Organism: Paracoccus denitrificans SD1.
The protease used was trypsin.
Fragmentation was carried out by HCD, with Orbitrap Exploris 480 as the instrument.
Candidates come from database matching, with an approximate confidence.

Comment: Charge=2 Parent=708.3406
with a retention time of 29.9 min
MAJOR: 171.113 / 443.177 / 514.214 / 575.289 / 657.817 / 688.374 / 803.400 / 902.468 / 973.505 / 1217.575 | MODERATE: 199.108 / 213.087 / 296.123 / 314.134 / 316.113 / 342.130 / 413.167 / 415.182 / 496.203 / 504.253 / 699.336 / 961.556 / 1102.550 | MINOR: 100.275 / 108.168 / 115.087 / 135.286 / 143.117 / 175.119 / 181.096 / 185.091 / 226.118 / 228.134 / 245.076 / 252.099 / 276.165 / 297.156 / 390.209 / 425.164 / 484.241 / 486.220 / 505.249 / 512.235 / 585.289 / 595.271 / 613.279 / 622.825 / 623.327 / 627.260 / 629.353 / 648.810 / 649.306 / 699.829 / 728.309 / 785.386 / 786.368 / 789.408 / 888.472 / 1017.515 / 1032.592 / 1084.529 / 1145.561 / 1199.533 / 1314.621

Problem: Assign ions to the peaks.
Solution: y7 at 803.400, y8 at 902.468, y9 at 973.505, y6 at 688.374, y11 at 1217.575, y5 at 575.289, y12++ at 657.817, a2 at 171.113, b5 at 514.214, b4 at 443.177, internal-PDEA at 413.167, internal-PD at 213.087, y10 at 1102.550, b3 at 314.134, y4 at 504.253, b2 at 199.108, internal-PDE at 342.130, parent-H2O++ at 699.336, b5-H2O at 496.203, a4 at 415.182, internal-DEA at 316.113, b3-H2O at 296.123, b7 at 728.309, parent-NH3++ at 699.829, internal-PDEAV at 512.235, internal-DE at 245.076, b6 at 613.279, a6 at 585.289, a5 at 486.220, y1 at 175.119, b4-H2O at 425.164, b6-H2O at 595.271, y3 at 390.209, internal-PD-CO at 185.091, y2 at 276.165, internal-PDEAVD at 627.260, y12-NH3++ at 649.306, y7-NH3 at 786.368, y10-H2O at 1084.529, y12-H2O++ at 648.810, y12 at 1314.621, b2-H2O at 181.096, y7-H2O at 785.386

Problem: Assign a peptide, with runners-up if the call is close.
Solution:
1) TPDEAVDLANNTR, almost certain

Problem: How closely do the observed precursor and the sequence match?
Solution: The calculated value is m/z 708.3417, and the resulting error is -1.5 ppm.

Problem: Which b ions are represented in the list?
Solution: b2, b3, b4, b5, b6 and b7.

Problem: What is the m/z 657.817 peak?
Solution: That's y12++ at m/z 657.817, in other words the last 12 residues (PDEAVDLANNTR), charge 2+.